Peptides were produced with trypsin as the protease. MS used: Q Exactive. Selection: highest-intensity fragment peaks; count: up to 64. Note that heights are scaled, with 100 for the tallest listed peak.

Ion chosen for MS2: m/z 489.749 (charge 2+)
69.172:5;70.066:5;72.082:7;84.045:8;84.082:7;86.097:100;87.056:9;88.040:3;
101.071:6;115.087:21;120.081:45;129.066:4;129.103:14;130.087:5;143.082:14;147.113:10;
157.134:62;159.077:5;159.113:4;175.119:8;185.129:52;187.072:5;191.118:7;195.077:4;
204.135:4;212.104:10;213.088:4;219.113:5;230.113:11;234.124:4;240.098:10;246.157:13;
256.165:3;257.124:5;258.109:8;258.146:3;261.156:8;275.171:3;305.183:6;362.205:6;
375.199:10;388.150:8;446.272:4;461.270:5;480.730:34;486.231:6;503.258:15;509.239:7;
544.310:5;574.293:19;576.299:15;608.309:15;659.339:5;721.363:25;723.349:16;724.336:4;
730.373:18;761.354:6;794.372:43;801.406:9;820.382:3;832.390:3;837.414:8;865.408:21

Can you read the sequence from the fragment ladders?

The precursor, m/z 489.749 with charge state 2+, has neutral mass 977.483 Da.

Series: y; read from: C-terminus; start: water plus a proton (19.018):
y1 147.113: +128.095 = K
y2 261.156: +114.043 = N
y3 362.205: +101.049 = T
y4 509.239: +147.034 = M(+15.99)
y5 608.309: +99.070 = V
y ion 794.372: +186.063 = maybe W, or A + D, or E + G; order not shown
y ion 865.408: +71.036 = A
Intact peptide (MH+) less the final y ion: 113.08 = L/I

b series | from N-terminus | start H+ (1.007):
b2 185.129: +184.122 = maybe A + L/I; order not shown
b3 256.165: +71.036 = A
b ion 832.390: +576.225 = an open gap
The gap from the last b ion to the whole peptide (MH+, less water) is 128.09, which corresponds to K

Across the two ladders, b 256.165 to the complement of y 608.309: 115.02 = D

Assigned peptide LAADVM[Oxidation]TNK, theoretical mass 977.485 Da. These steps cannot tell L from I.

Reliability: firm
Peak assignments: immonium V at 72.08; immonium K-NH3 at 84.08; immonium L/I at 86.10; immonium N at 87.06; immonium D at 88.04; y1-H2O at 129.10; y1-NH3 at 130.09; y1 at 147.11; a2 at 157.13; internal-AD-CO at 159.08; b2 at 185.13; internal-AD at 187.07; b3 at 256.17; internal-AAD at 258.11; y2 at 261.16; y3 at 362.21; y4 at 509.24; y5-CH4SO at 544.31; y5 at 608.31; y6-CH4SO at 659.34; y7-CH4SO at 730.37; y7 at 794.37; y8-CH4SO at 801.41; b8 at 832.39; y8 at 865.41
Likely co-fragmented peptide: AANFDSVQK/2 at m/z 490.25, with b2 at 143.08; b3 at 257.12; y2 at 275.17; y4 at 461.27; y5 at 576.30; y7 at 837.41